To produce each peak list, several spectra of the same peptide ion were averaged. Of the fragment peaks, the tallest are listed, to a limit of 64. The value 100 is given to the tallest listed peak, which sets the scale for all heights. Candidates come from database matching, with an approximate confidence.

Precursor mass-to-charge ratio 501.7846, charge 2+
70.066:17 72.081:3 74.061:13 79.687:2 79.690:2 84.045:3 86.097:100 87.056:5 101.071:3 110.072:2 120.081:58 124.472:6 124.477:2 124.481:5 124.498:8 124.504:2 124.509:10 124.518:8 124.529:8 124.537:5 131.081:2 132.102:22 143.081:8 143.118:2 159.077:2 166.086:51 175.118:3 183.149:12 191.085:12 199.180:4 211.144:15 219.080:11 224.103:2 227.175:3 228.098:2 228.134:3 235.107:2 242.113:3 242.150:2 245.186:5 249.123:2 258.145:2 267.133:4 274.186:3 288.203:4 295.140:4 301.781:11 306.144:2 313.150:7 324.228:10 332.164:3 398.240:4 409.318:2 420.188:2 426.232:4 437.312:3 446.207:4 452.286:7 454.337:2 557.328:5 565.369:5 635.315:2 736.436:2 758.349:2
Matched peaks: 166.09 [y1 +F] | 267.13 [y2 +T] | 211.14 [b2 +IP] | 324.23 [b3 +L] | 437.31 [b4 +L] | 565.37 [b5 +Q] | 736.44 [b7 +NG] | 249.12 [y2-H2O] | 306.14 [y3-H2O] | 420.19 [y4-H2O] | 183.15 [a2] | 409.32 [a4] | 131.08 [int. GT-CO] | 159.08 [int. GT] | 199.18 [int. LL-CO] | 227.18 [int. LL] | 242.15 [int. LQ] | 452.29 [int. PLLQ] | 70.07 [imm. P] | 74.06 [imm. T] | 84.05 [imm. Q-NH3] | 86.10 [imm. L/I] | 87.06 [imm. N] | 101.07 [imm. Q] | 120.08 [imm. F]
Matches:
1) IPLLQNGTF (confidence 99%)
Modifications: none
Elemental formula: C47H75N11O13
Bond coverage: 6 of 8
Protein match: Glutamate/aspartate import solute-binding protein (gltI, P37902)
Species: Escherichia coli
Order taken from the database: I1-P2, N6-G7

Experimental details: This sample is of Escherichia coli origin. The peptide ions were fragmented by HCD.